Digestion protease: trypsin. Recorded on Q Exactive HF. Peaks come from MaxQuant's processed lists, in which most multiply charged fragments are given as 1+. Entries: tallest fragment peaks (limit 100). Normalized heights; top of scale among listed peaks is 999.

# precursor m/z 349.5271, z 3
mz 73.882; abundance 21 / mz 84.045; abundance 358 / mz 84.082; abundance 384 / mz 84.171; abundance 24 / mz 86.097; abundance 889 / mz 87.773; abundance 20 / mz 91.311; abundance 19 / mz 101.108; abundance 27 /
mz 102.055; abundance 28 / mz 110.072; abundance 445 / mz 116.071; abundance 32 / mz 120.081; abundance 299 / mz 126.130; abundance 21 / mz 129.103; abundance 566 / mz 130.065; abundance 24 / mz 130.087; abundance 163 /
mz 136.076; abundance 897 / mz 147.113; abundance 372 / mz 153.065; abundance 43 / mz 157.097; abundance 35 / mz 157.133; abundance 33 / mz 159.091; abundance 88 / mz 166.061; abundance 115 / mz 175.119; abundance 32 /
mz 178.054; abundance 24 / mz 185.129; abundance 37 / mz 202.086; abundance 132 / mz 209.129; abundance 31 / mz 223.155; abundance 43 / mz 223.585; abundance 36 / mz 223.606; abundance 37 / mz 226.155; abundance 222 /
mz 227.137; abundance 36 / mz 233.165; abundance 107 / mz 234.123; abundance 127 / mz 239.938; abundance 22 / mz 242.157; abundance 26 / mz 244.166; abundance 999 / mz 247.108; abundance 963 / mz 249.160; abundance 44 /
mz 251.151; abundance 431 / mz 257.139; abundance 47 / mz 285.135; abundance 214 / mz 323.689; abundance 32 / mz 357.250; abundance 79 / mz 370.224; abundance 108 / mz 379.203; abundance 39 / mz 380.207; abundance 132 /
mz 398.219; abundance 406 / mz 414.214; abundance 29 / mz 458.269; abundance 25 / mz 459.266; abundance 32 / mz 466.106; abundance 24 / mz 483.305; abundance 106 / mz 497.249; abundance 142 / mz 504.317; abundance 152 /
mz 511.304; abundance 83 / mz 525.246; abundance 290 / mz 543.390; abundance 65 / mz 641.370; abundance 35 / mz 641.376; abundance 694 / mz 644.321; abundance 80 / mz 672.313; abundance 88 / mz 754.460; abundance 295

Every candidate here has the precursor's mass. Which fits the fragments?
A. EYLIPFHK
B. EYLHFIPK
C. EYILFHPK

The answer is B, EYLHFIPK.

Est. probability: 0.99
What each peak is: 147.113 [y(1)], 244.166 [y(2)], 357.250 [y(3)], 504.317 [y(4)], 641.376 [y(5)], 754.460 [y(6)], 459.266 [y(7)^2], 129.103 [y(1)-H2O], 130.087 [y(1)-NH3], 226.155 [y(2)-H2O], 227.137 [y(2)-NH3], 525.246 [b(4)-H2O], 672.313 [b(5)-H2O], 102.055 [a(1)], 223.155 [int. LH-CO], 251.151 [int. LH], 257.139 [int. HF-CO], 285.135 [int. HF], 398.219 [int. LHF], 414.214 [int. YLH], 511.304 [int. LHFI], 84.045 [E-H2O immonium], 84.082 [K-NH3 immonium], 86.097 [L/I immonium], 101.108 [K immonium], 110.072 [H immonium], 120.081 [F immonium], 136.076 [Y immonium]